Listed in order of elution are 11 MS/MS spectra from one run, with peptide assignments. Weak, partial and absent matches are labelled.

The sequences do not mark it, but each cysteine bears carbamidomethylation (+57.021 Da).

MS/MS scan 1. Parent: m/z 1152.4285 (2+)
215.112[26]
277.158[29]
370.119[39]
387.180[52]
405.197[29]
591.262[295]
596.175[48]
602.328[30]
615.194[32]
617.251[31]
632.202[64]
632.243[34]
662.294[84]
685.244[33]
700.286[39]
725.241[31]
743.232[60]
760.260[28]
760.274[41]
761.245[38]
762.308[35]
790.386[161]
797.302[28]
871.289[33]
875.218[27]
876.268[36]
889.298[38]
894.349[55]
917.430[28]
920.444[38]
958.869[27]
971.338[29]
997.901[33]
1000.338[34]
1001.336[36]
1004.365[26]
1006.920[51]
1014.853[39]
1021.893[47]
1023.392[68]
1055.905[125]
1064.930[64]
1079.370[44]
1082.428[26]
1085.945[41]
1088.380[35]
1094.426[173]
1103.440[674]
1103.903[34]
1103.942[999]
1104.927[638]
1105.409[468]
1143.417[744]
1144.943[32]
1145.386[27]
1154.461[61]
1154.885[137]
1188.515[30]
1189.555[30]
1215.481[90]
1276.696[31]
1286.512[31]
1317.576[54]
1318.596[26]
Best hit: unidentified

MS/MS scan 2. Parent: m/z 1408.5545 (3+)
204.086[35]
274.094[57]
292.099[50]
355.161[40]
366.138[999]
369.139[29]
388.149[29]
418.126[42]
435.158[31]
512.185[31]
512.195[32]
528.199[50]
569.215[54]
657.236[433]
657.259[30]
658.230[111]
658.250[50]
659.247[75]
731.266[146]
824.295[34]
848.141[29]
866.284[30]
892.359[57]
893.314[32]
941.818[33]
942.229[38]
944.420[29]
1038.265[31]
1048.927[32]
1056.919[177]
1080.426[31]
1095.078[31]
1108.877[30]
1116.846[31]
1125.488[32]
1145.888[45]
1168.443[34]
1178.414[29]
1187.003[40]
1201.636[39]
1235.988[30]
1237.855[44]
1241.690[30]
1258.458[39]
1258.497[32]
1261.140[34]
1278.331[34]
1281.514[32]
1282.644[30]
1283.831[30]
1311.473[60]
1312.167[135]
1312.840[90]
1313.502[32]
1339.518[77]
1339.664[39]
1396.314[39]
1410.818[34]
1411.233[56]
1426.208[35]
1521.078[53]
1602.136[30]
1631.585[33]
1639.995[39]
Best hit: no peptide assigned

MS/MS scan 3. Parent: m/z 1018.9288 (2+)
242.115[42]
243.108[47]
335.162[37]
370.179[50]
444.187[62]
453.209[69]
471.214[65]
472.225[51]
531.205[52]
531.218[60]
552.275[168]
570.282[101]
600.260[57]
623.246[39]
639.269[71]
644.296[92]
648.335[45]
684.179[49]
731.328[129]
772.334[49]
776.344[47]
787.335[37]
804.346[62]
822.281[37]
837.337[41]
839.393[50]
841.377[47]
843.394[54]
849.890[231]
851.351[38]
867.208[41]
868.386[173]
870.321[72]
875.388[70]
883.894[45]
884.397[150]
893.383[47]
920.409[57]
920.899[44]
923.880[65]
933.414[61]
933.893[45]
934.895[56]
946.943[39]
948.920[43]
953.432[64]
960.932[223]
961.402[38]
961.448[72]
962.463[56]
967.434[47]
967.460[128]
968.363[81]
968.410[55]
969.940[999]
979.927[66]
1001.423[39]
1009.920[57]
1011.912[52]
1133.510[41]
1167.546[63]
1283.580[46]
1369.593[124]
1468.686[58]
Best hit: unidentified

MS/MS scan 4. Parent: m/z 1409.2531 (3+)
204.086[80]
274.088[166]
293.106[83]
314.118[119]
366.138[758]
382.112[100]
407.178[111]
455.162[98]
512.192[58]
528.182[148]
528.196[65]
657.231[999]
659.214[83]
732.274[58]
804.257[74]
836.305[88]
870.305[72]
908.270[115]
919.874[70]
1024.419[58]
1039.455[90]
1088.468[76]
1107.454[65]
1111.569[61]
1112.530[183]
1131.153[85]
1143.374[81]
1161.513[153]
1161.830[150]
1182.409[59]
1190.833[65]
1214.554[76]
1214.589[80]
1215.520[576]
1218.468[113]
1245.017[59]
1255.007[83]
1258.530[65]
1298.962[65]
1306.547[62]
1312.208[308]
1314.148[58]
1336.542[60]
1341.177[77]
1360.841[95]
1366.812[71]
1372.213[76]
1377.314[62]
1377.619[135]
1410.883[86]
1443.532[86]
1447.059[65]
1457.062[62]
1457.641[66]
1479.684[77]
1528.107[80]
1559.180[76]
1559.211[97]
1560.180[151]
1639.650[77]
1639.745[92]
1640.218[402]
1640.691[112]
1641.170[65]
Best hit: not identified

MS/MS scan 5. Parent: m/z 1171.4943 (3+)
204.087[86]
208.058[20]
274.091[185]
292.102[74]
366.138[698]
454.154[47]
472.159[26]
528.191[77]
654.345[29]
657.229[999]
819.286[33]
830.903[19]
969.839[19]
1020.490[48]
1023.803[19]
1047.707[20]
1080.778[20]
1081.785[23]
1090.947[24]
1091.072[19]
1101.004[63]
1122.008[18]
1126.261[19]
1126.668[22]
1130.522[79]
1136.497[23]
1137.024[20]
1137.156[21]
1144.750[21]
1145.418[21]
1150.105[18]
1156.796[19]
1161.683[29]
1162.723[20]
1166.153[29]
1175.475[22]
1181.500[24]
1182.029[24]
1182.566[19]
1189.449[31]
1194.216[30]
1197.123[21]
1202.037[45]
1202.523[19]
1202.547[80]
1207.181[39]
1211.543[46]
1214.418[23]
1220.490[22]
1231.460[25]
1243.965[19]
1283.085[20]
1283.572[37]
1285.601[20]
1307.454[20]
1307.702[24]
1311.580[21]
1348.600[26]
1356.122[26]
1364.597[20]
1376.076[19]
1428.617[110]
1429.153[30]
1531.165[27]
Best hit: no peptide assigned

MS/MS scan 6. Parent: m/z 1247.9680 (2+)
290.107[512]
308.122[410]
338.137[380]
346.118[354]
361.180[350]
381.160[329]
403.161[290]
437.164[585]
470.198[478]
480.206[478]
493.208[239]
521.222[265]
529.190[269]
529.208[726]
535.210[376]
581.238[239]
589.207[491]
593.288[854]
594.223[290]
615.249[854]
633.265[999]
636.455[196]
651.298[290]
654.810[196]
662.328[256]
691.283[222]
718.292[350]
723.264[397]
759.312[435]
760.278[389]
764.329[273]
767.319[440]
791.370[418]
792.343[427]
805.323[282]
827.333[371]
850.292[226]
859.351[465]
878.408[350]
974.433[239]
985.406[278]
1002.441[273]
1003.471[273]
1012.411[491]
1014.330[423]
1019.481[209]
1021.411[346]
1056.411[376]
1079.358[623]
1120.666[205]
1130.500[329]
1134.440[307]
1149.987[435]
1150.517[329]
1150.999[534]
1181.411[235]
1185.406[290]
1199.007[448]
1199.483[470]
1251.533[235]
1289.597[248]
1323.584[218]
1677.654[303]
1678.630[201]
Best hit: no peptide assigned

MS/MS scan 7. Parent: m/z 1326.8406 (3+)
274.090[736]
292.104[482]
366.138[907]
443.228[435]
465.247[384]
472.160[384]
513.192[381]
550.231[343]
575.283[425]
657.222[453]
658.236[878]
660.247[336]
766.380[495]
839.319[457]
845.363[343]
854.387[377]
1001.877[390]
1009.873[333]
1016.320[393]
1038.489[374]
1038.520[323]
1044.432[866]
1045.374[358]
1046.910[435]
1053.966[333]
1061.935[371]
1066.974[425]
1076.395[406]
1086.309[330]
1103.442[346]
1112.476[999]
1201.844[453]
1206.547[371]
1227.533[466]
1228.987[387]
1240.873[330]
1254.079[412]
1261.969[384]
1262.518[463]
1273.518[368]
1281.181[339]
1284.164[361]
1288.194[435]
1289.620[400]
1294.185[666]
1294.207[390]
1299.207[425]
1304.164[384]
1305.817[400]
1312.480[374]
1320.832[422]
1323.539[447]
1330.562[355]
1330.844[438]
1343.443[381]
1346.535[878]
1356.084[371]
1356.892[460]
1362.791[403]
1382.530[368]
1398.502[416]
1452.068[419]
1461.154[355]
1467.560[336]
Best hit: unknown

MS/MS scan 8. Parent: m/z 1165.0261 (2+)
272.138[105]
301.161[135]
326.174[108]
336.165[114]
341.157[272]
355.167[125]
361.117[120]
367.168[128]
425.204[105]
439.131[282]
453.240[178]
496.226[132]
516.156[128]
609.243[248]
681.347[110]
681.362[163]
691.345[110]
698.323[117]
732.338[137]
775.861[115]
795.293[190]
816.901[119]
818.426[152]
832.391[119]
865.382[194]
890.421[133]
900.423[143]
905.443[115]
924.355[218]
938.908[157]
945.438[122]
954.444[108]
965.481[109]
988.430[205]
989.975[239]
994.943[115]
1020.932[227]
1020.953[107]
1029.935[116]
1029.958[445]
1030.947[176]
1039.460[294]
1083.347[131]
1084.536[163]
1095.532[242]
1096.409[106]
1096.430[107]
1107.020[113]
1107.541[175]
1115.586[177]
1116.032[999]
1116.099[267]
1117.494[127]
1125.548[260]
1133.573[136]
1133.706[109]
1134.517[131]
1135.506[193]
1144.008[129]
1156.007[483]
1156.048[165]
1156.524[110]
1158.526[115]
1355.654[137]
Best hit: GRSCSSLAPGDTTCPGPHSQTR, probability 50%
Ion assignments:
  301.16 b3
  1039.46 y9
  1156.01 precursor-H2O^2+
  1156.52 precursor-NH3^2+

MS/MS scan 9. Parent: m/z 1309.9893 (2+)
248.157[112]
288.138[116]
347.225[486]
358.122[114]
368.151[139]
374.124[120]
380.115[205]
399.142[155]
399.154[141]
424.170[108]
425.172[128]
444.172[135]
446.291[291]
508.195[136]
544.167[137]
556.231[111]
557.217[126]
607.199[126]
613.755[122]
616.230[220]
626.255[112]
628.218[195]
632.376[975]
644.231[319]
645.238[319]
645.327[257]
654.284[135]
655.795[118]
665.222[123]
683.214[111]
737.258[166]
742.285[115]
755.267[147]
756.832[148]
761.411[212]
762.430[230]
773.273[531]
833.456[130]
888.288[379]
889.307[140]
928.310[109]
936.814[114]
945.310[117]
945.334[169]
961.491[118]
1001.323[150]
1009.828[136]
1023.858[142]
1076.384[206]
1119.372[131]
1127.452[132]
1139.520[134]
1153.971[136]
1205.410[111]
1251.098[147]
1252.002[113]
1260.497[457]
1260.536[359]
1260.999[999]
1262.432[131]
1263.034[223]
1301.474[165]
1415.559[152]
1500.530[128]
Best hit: no confident match

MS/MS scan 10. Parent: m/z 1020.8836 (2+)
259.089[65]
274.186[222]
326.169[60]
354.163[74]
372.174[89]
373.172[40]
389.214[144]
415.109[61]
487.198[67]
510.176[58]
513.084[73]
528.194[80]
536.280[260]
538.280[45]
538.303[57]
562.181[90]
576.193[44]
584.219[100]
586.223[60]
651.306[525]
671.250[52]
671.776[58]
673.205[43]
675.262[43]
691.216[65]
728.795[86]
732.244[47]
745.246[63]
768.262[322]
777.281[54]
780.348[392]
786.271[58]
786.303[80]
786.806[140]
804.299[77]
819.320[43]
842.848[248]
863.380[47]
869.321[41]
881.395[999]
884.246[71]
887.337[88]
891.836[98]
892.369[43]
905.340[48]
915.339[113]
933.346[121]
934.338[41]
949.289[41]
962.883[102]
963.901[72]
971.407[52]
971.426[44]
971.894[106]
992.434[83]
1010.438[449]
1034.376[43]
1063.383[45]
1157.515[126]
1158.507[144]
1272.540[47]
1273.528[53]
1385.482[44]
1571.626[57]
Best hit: EELHYAS[Phospho]VVFDSNT[Phospho]NR, probability 15%; alternatively EELHY[Phospho]ASVVFDSNT[Phospho]NR, probability 10%; alternatively EELHYAS[Phospho]VVFDS[Phospho]NTNR, probability 10%; alternatively EELHY[Phospho]ASVVFDS[Phospho]NTNR, probability 5%
Ion assignments, assuming the first:
  259.09 b2
  354.16 b3-H2O
  372.17 b3
  584.22 y4
  671.25 y5
  768.26 y6-H2O
  786.27 y6
  915.34 y7-H2O
  933.35 y7
  1571.63 b13

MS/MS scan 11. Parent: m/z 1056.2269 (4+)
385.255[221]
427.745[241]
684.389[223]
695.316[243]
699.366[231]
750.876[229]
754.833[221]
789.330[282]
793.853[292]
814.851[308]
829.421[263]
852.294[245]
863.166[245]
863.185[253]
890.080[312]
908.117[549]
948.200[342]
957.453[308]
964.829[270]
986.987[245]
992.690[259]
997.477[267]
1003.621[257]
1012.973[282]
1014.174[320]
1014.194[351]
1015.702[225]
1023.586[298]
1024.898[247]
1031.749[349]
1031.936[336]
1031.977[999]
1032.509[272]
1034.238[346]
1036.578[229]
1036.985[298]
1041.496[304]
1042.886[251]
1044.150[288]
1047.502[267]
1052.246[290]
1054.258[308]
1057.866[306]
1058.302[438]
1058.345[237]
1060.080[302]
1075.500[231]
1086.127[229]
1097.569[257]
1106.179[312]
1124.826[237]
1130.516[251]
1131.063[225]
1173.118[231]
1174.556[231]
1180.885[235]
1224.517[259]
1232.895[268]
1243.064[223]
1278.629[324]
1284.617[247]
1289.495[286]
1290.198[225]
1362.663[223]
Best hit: unknown

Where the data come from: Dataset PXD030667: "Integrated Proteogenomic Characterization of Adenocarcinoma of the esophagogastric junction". The sample was sourced from Homo sapiens. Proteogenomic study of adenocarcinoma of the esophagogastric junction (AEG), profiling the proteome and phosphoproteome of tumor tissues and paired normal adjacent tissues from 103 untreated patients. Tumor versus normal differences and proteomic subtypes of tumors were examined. Digest: trypsin. The instrument used was autoflex.